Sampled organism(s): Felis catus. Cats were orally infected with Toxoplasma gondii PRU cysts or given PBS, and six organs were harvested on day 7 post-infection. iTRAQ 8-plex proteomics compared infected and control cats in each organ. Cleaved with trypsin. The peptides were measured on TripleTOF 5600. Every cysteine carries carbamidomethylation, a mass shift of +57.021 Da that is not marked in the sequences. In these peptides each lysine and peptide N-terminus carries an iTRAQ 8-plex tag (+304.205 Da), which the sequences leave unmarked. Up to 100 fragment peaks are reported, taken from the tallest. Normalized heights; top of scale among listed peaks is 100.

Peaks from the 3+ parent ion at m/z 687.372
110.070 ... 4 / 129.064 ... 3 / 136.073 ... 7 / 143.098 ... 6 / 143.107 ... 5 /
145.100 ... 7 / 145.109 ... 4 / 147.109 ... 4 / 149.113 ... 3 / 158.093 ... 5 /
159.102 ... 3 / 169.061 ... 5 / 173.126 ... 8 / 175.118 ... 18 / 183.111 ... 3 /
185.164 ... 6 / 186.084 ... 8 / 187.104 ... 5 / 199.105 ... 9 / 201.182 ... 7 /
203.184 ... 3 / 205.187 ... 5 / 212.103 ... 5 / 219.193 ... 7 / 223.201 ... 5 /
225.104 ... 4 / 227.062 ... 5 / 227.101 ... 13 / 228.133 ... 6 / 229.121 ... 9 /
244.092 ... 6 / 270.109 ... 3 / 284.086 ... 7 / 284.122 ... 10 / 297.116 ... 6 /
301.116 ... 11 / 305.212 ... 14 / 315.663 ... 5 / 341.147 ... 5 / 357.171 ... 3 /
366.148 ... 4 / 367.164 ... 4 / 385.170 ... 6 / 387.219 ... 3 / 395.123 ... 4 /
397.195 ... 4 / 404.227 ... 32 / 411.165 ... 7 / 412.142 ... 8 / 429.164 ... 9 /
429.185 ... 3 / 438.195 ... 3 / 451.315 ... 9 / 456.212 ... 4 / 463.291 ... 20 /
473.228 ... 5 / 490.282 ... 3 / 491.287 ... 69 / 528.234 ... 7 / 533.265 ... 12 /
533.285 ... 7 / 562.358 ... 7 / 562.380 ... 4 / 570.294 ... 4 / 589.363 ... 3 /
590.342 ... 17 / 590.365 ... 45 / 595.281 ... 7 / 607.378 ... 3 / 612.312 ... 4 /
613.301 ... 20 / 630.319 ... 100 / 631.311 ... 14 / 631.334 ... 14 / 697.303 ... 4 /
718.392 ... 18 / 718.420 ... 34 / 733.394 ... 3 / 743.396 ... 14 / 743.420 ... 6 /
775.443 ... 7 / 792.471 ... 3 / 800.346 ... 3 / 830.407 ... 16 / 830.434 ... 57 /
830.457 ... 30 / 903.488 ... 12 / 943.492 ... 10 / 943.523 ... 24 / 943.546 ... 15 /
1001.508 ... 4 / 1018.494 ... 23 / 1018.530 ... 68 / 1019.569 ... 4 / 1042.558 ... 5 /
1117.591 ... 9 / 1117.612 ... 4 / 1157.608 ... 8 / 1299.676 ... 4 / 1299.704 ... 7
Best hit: WVQGQDVLSLPEGTAR
Probability: 99%
PTMs: only the fixed ones; Elemental formula: C84[13C]7H146N25[15N]O28; Cleavages seen: 13 of 15; Source protein: Arachidonate 12-lipoxygenase, 12S type (LOC101094304, A0ABI7Z813); Location: 100-115; Organism: Felis catus; Stretches of unproven order: G13-A15
Fragment ions: 158.093 is y1-NH3 | 175.118 is y1 | 199.105 is int. PE-CO | 227.101 is int. PE | 228.133 is int. VQ | 244.092 is int. QD | 284.122 is int. PEG | 305.212 is whole tag | 315.663 is y6 2+ | 385.170 is int. PEGT | 404.227 is y4 | 463.291 is a1 | 491.287 is b1 | 533.265 is y5 | 562.358 is a2 | 590.365 is b2 | 612.312 is y6-H2O | 613.301 is y6-NH3 | 630.319 is y6 | 718.420 is b3 | 743.396 is y7 | 775.443 is b4 | 830.434 is y8 | 903.488 is b5 | 943.523 is y9 | 1001.508 is b6-NH3 | 1018.530 is b6 | 1117.591 is b7 | 1157.608 is y11 | 1299.704 is b9-H2O